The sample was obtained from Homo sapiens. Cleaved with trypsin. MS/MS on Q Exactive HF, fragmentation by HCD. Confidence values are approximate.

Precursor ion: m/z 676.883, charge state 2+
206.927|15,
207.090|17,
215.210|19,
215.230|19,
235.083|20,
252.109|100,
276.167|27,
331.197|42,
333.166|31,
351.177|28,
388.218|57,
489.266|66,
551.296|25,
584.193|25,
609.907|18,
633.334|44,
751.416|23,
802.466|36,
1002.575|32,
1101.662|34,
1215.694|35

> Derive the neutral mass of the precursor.
Neutral mass = 2 × (m/z − 1.00728) = 1351.751 Da.

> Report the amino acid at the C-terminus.
Lysine (K).

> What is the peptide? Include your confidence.
HNVK[Lactyl]SLITGPSK
Assignment confidence: 0.90
Alternative assignments: none in contention

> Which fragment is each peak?
331.197 = y3 | 388.218 = y4 | 489.266 = y5 | 802.466 = y8 | 1002.575 = y9 | 1215.694 = y11 | 252.109 = b2 | 351.177 = b3 | 551.296 = b4 | 751.416 = b6 | 235.083 = b2-NH3 | 333.166 = b3-H2O

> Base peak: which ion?
m/z 252.109: b2, the first 2 residues (HN), charge 1+.